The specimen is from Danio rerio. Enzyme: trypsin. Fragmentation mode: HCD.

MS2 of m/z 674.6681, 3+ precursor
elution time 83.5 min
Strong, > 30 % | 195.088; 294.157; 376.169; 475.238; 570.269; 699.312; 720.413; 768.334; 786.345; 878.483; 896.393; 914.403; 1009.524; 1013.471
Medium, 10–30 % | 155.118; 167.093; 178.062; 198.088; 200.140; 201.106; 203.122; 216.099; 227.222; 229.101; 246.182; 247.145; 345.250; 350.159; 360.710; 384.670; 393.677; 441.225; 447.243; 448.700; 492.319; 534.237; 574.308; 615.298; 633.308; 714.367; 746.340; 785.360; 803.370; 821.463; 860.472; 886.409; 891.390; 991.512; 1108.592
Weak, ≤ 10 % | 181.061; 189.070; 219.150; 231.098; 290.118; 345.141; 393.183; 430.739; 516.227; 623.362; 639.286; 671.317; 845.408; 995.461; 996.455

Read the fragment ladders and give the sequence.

The neutral mass calculated from the precursor m/z 674.6681 and charge 3+ is 2020.982 Da.

y series, read from the C-terminus, beginning at water plus a proton (19.018):
y2 246.182: +227.164 = a gap consistent with K + V
y3 345.250: +99.068 = V
y4 492.319: +147.069 = F
y5 623.362: +131.043 = M
y6 720.413: +97.051 = P
y7 821.463: +101.050 = T
y8 878.483: +57.020 = G
y9 1009.524: +131.041 = M
y10 1108.592: +99.068 = V
What is left from the last y ion to MH+: 913.40 = an unresolved gap

b series, N-terminal end first, starting from the mass of a proton (1.007):
b2 195.088: +194.081 = a gap consistent with G + H
b3 294.157: +99.069 = V
b4 441.225: +147.068 = F
b5 570.269: +129.044 = E
b6 699.312: +129.043 = E
b7 786.345: +87.033 = S
b8 914.403: +128.058 = Q
b9 1013.471: +99.068 = V

Together the steps give (194.081 Da)VFEESQVMGTPMFV(227.164 Da), with each open stretch written as its mass.

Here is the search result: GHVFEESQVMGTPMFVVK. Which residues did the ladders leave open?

194.081: GH, 194.080 by calculation
227.164: VK, 227.163 by calculation
Calculated mass 2020.975 Da; observed 2020.982 Da.

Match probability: 0.99
Fragment annotation: 167.09 = a2; 189.07 = int(MG); 195.09 = b2; 198.09 = int(SQ-H2O); 201.11 = int(PM-CO); 216.10 = int(SQ); 219.15 = int(VF-CO); 229.10 = int(PM); 246.18 = y2; 247.15 = int(VF); 290.12 = int(MGT); 294.16 = b3; 345.14 = int(ESQ); 345.25 = y3; 350.16 = b6(2+); 360.71 = y6(2+); 376.17 = int(PMF); 384.67 = b7-H2O(2+); 393.68 = b7(2+); 430.74 = y8-H2O(2+); 441.23 = b4; 448.70 = b8-H2O(2+); 475.24 = int(PMFV); 492.32 = y4; 570.27 = b5; 574.31 = int(PMFVV); 623.36 = y5; 671.32 = a6; 699.31 = b6; 720.41 = y6; 768.33 = b7-H2O; 786.35 = b7; 821.46 = y7; 860.47 = y8-H2O; 878.48 = y8; 886.41 = a8; 896.39 = b8-H2O; 914.40 = b8; 991.51 = y9-H2O; 995.46 = b9-H2O; 1009.52 = y9; 1013.47 = b9; 1108.59 = y10